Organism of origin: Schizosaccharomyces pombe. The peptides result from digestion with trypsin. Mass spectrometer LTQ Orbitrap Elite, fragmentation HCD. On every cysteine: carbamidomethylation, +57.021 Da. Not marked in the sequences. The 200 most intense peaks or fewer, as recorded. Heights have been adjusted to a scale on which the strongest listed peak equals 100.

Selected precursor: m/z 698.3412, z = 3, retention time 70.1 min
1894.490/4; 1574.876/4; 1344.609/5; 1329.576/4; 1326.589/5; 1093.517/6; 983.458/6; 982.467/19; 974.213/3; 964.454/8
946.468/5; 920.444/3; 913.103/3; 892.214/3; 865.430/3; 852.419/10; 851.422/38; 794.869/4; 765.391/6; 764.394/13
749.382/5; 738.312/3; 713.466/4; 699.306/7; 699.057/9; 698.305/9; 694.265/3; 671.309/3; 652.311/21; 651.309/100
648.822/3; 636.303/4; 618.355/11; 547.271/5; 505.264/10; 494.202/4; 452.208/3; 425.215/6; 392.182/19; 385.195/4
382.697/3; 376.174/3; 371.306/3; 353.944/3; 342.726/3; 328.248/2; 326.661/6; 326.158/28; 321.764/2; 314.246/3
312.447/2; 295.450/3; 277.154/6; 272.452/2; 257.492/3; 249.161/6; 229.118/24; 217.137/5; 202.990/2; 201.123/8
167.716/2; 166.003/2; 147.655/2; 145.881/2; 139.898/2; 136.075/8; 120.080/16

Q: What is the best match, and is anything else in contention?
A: VEYIIMGGTFMSLPESYR
Reliability: firm

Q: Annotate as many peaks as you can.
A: y3 (425.215), y5 (651.309), y5++ (326.158), y6 (764.394), y6++ (382.697), y7 (851.422), y8 (982.467), y12 (1344.609), y14++ (794.869), b2 (229.118), b3 (392.182), b4 (505.264), b5 (618.355), b6 (749.382), y8-H2O (964.454), b9-H2O (946.468), a2 (201.123), int. YI-CO (249.161), int. YI (277.154), Imm-F (120.080), Imm-Y (136.075), y5++ 13C (326.661), y5 13C (652.311), y6 13C (765.391), y7 13C (852.419)

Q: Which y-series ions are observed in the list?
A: y3, y5, y6, y7, y8, y12 and y14.

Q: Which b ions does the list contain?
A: b2, b3, b4, b5 and b6.

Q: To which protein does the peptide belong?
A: Elongator complex protein 3 (elp3, O14023), residues 162 to 179.